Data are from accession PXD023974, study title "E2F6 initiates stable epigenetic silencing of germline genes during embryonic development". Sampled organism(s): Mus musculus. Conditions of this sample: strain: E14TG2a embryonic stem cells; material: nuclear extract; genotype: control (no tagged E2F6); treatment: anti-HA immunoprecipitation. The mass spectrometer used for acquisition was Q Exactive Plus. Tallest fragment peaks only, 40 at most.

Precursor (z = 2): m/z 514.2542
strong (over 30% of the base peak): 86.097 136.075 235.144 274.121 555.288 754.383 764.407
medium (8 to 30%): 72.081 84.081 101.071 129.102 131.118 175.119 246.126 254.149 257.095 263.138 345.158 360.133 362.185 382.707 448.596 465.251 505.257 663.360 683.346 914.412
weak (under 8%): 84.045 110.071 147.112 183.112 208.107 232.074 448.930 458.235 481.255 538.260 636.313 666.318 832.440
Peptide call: IC[+57.0215]AQPGPER 0.99
Error: +2.1 ppm | Matched intensity: 56% | Protein match: Surfeit locus protein 6 (Surf6, P70279) | Protein's organism: Mus musculus | Measured neutral mass: 1026.494 Da | Order not shown by the fragments: G6-E8
What each peak is: {"175.119": "y1", "458.235": "y4", "555.288": "y5", "683.346": "y6", "754.383": "y7", "914.412": "y8", "274.121": "b2", "345.158": "b3", "538.260": "y5-17", "666.318": "y6-17", "246.126": "a2", "232.074": "internal C[+57.0215]A", "360.133": "internal C[+57.0215]AQ", "84.045": "imm E-18", "86.097": "imm L/I", "101.071": "imm Q"}